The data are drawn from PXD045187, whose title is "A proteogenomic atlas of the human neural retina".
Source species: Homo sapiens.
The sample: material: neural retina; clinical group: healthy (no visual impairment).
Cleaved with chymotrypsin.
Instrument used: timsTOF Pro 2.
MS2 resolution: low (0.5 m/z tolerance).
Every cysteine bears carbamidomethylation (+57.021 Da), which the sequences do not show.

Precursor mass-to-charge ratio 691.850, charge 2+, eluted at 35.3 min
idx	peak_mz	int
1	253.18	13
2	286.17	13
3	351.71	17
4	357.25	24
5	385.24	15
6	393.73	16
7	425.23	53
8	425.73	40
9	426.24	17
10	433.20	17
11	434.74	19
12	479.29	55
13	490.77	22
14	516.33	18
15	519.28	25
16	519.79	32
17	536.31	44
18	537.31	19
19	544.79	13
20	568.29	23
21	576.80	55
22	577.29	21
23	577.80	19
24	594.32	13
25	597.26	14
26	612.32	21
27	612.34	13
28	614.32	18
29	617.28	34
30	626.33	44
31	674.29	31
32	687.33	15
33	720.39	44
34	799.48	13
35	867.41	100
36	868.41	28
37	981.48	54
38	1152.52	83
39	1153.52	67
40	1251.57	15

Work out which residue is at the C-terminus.
L/I, leucine or isoleucine.

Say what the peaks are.
* 516.33 = y(5)
* 479.29 = b(4)
* 536.31 = b(5) +G
* 720.39 = b(7) +PS
* 867.41 = b(8) +M[Oxidation]
* 490.77 = b(9)(2+) +L
* 1152.52 = b(11) +GD
* 576.80 = b(11)(2+)
* 1251.57 = b(12) +V
* 626.33 = b(12)(2+)
* 385.24 = y(4)-H2O
* 519.28 = b(10)(2+) or b(5)-NH3
* 537.31 = b(5) isotope
* 868.41 = b(8) isotope
* 1153.52 = b(11) isotope

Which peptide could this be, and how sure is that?
HIDLGPSM[Oxidation]LGDVL
Estimated probability: 0.99